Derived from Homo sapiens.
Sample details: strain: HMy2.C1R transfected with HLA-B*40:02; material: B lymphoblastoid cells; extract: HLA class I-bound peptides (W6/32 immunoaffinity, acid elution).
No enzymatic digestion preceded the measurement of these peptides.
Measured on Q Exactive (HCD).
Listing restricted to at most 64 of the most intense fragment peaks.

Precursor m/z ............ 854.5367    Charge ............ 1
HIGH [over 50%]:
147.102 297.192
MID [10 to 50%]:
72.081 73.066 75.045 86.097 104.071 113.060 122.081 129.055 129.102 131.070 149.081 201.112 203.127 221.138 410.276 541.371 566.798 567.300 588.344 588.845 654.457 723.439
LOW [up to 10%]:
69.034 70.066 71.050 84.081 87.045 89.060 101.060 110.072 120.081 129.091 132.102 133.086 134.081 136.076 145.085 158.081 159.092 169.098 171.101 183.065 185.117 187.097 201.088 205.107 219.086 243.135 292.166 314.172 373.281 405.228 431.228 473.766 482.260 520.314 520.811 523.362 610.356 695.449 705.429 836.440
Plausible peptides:
1. AELPAKIL - 99%
Formula: C40H71N9O11 | Calculated monoisotopic mass: 853.5273 Da | Bond coverage: 5 of 7 | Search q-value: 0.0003 | Source protein: Outer kinetochore KNL1 complex subunit ZWINT (ZWINT, O95229) | Residues: 32-39 | Organism: Homo sapiens | Stretches of unproven order: A1-E2, P4-A5
Interpreted peaks: y1 at 132.102, y3 at 373.281, y5 at 541.371, y6 at 654.457, b2 at 201.088, b3 at 314.172, b5 at 482.260, b6 at 610.356, b7 at 723.439, b7-H2O at 705.429, a7 at 695.449, imm P at 70.066, imm K-NH3 at 84.081, imm L/I at 86.097